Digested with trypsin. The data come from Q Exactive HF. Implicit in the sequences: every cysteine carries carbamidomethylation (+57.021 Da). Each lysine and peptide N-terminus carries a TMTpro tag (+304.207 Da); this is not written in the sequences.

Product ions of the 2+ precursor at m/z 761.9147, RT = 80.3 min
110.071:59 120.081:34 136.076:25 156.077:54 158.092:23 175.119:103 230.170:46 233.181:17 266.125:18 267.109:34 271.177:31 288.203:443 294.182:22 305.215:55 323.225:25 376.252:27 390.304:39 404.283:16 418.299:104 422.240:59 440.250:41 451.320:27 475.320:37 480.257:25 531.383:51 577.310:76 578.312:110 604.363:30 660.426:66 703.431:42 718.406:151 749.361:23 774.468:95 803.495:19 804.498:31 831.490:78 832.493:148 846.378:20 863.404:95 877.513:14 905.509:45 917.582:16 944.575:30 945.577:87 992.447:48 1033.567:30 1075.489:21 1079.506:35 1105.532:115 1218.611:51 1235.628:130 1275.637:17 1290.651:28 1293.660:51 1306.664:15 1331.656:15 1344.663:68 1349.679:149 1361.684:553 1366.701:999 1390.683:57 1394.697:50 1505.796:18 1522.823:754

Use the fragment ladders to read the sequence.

With a charge of 2+, the precursor at m/z 761.9147 amounts to 1521.815 Da as a neutral molecule.

y series, C-terminal end first, starting from the mass of water plus a proton (19.018):
y1 175.119: +156.101 = R
y2 288.203: +113.084 = L/I
y 749.361: +461.158 = a gap that this step does not resolve
y 863.404: +114.043 = N
y 992.447: +129.043 = E
y 1105.532: +113.085 = L/I
Mass difference, last y ion to MH+: 417.29 = L/I with the terminal +304.21

The b ions, taken from the N-terminus, build up from a proton (1.007):
b1 418.299: +417.292 = L/I with the terminal +304.21
b2 531.383: +113.084 = L/I
b3 660.426: +129.043 = E
b4 774.468: +114.042 = N
b5 905.509: +131.041 = M
b6 1033.567: +128.058 = Q
b8 1235.628: +202.061 = possibly A + M, or D + S
Gap between the last b ion and the whole peptide (MH+, less water): 269.18 = possibly L/I + R

Result: LLENMQ(202.061 Da)LR, incomplete where a mass is shown. Leu and Ile weigh the same, so both are written L.

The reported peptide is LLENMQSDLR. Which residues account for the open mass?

202.061 = SD (calculated 202.059)
Total: 1521.815 Da calculated, 1521.815 Da from the precursor.

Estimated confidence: 0.99
What each peak is: 175.119 (y1 +R) | 288.203 (y2 +L) | 749.361 (y6) | 863.404 (y7 +N) | 992.447 (y8 +E) | 1105.532 (y9 +L) | 418.299 (b1 +L) | 531.383 (b2 +L) | 660.426 (b3 +E) | 774.468 (b4 +N) | 905.509 (b5 +M) | 1033.567 (b6 +Q) | 1235.628 (b8 +SD) | 158.092 (y1-NH3) | 271.177 (y2-NH3) | 846.378 (y7-NH3) | 1218.611 (b8-NH3) | 390.304 (a1) | 877.513 (a5) | 1522.823 (p) | 305.215 (intact tag)